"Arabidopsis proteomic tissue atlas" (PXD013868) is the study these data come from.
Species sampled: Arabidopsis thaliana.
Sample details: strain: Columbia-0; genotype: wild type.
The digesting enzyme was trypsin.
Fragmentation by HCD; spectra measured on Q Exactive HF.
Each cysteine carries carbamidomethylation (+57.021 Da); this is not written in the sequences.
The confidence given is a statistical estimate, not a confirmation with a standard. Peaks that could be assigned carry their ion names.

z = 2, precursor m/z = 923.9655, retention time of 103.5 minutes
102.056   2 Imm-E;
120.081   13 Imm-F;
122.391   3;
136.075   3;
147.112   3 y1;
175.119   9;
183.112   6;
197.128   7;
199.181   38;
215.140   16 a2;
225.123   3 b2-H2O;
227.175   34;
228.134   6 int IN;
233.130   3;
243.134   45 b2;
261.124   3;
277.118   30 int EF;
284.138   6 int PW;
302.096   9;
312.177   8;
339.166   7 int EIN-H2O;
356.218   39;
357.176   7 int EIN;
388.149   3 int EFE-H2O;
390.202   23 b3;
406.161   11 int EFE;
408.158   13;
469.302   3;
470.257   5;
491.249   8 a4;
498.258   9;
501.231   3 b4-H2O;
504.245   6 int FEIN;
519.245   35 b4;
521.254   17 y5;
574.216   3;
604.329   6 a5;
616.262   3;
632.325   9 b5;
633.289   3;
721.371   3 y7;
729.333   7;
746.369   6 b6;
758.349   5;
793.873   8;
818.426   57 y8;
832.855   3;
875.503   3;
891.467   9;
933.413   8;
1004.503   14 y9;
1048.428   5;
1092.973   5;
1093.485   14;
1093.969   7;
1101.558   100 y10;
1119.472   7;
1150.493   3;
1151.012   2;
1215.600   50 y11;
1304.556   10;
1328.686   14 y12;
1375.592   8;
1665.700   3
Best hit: LEFEINPWPSISESAK
Confidence: high, 99%
Next best: none
Formula: C85H127N19O27 | Precursor error: +0.8 ppm | Share of listed intensity explained: 62% | Order not shown by the fragments: L1-E2, S10-I11, S12-A15